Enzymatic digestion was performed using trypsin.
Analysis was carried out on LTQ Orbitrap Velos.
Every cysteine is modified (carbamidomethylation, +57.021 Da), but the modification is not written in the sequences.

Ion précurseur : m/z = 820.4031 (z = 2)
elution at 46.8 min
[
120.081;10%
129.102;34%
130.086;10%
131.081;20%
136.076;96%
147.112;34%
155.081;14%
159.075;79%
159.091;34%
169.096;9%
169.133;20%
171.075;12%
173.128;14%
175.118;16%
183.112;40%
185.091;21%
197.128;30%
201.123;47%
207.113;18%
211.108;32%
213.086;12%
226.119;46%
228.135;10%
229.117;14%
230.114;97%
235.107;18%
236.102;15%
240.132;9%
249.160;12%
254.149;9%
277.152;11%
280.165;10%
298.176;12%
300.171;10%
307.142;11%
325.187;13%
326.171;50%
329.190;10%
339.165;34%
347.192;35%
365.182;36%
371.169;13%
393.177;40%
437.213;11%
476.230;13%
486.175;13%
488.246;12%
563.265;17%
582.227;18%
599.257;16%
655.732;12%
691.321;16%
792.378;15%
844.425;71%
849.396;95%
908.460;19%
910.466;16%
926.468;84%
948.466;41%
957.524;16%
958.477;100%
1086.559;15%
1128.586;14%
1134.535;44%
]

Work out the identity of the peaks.
147.112  y1 +K
347.192  y3 +AE
476.230  y4 +E
563.265  y5 +S
691.321  y7 +GA
792.378  y8 +T
849.396  y9 +G
948.466  y10 +V
1134.535  y11 +W
159.075  b2 +SA
230.114  b3 +A
393.177  b4 +Y
129.102  y1-H2O
130.086  y1-NH3
488.246  b5-H2O
131.081  a2
365.182  a4
136.076  imm(Y)
159.091  imm(W)

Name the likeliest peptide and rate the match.
SAAYLWVGTGASEAEK - almost certain, 99%